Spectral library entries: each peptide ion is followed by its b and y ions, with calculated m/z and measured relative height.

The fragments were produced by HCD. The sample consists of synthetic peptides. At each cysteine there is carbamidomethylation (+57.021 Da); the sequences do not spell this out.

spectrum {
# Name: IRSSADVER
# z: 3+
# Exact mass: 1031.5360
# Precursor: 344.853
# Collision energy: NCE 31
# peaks
175.1190(81) = y1
202.1186(6) = y3²⁺
222.6319(4) = b4²⁺
259.6321(2) = y4²⁺
270.1924(10) = b2
304.1616(100) = y2
315.6639(2) = b6²⁺
357.2245(8) = b3
403.2299(76) = y3
444.2565(65) = b4
460.2332(11) = y8²⁺
515.2936(34) = b5
518.2569(70) = y4
589.2940(7) = y5
630.3206(61) = b6
}

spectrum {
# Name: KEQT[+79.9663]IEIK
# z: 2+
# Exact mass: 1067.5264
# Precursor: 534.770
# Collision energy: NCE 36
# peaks
147.1128(100) = y1
258.1448(16) = b2
260.1969(81) = y2
386.2034(12) = b3
389.2395(16) = y3
502.3235(21) = y4
680.3015(3) = b5
809.3441(10) = b6
922.4282(7) = b7
940.4387(3) = y7
}

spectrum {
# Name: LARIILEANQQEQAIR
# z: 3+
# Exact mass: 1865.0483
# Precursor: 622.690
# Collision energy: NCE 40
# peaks
175.1190(91) = y1
185.1284(10) = b2
227.6604(2) = b4²⁺
284.2025(4) = b5²⁺
288.2030(31) = y2
341.2296(41) = b3
359.2401(47) = y3
405.2658(3) = b7²⁺
454.3136(31) = b4
487.2987(69) = y4
497.8058(1) = b9²⁺
561.8351(4) = b10²⁺
567.3977(88) = b5
616.3413(96) = y5
680.4818(62) = b6
744.3999(69) = y6
809.5244(100) = b7
872.4584(21) = y7
880.5615(34) = b8
986.5014(14) = y8
994.6044(27) = b9
1057.5385(8) = y9
1122.6630(5) = b10
1186.5811(2) = y10
}

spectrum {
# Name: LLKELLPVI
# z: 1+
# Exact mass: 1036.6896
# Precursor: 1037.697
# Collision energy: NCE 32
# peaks
227.1754(13) = b2
328.2231(25) = y3
355.2704(15) = b3
441.3072(9) = y4
484.3130(100) = b4
597.3970(83) = b5
710.4811(75) = b6
807.5339(3) = b7
906.6023(5) = b8
}

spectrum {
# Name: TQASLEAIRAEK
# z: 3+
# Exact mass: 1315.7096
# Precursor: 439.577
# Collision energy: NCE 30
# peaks
147.1128(35) = y1
230.1135(76) = b2
252.1505(3) = y4²⁺
276.1554(2) = y2
301.1506(9) = b3
344.2110(16) = y6²⁺
347.1925(8) = y3
408.7323(25) = y7²⁺
465.2744(42) = y8²⁺
503.2936(26) = y4
508.7904(48) = y9²⁺
544.3090(75) = y10²⁺
608.3383(2) = y11²⁺
616.3777(36) = y5
687.4148(82) = y6
816.4574(100) = y7
929.5414(19) = y8
1016.5735(8) = y9
1087.6106(1) = y10
}